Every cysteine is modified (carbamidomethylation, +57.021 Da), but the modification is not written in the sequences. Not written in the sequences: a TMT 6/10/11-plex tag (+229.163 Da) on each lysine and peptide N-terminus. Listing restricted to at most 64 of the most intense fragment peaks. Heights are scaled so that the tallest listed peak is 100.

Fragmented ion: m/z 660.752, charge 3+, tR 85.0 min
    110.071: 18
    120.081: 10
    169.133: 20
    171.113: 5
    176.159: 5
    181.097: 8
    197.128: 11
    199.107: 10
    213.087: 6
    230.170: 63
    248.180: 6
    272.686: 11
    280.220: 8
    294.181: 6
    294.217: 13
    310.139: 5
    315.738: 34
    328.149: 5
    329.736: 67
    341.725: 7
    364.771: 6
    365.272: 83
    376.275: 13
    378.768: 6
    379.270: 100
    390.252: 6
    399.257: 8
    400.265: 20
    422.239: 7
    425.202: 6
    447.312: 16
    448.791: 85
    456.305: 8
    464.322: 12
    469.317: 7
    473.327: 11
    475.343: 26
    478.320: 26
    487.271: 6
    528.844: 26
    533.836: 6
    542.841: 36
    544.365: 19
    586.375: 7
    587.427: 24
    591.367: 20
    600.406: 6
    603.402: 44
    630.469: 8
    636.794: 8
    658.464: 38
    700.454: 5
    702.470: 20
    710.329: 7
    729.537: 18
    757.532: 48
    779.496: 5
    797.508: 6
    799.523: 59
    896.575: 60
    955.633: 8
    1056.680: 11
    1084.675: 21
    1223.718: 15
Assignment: KAVPTEPPVQKV
ID confidence: very high, 99%
Competing matches: none close
PTMs: only the fixed ones
Formula: C83[13C]12H161N18[15N]3O23
Theoretical neutral mass: 1979.2388 Da
Explained intensity: 73%
Backbone bonds with an ion: 9 of 11
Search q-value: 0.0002
Source protein: Adenosine 3'-phospho 5'-phosphosulfate transporter 1 (Slc35b2, Q91ZN5)
Observed mass: 1979.234 Da
Residues the ladder does not order: P4-T5, K11-V12
Fragment matches:
- 169.133: int(VP-CO)
- 171.113: int(AV)
- 181.097: int(PT-H2O)
- 197.128: int(VP)
- 199.107: int(PT)
- 230.170: cleaved tag
- 294.181: int(PPV)
- 294.217: b(1)++
- 310.139: int(PTE-H2O)
- 328.149: int(PTE)
- 329.736: b(2)++
- 379.270: b(3)++
- 400.265: y(5)++
- 422.239: int(PPVQ)
- 425.202: int(PTEP)
- 448.791: y(6)++
- 469.317: b(5)-H2O++
- 475.343: y(2)
- 478.320: b(5)++
- 533.836: b(6)-H2O++
- 542.841: b(6)++
- 586.375: y(3)-NH3
- 587.427: b(1)
- 591.367: b(7)++
- 603.402: y(3)
- 630.469: a(2)
- 658.464: b(2)
- 702.470: y(4)
- 729.537: a(3)
- 757.532: b(3)
- 779.496: int(PPVQK)
- 799.523: y(5)
- 896.575: y(6)
- 955.633: b(5)
- 1056.680: a(6)
- 1084.675: b(6)
- 1223.718: y(9)

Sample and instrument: Taxonomy: Mus musculus. Lysis in urea, Lys-C/trypsin digestion, TMT10plex labelling, pooled, basic pH reverse-phase fractionation into 18 fractions, nanoLC-MS/MS on Q Exactive Plus, data-dependent acquisition. Experimental condition: material: primary lung fibroblasts; tmt channels: control, hypoosmotic, hyperosmotic, low temperature, high temperature (duplicates) mixed in one run. The enzyme used for digestion was trypsin. Fragmentation: HCD.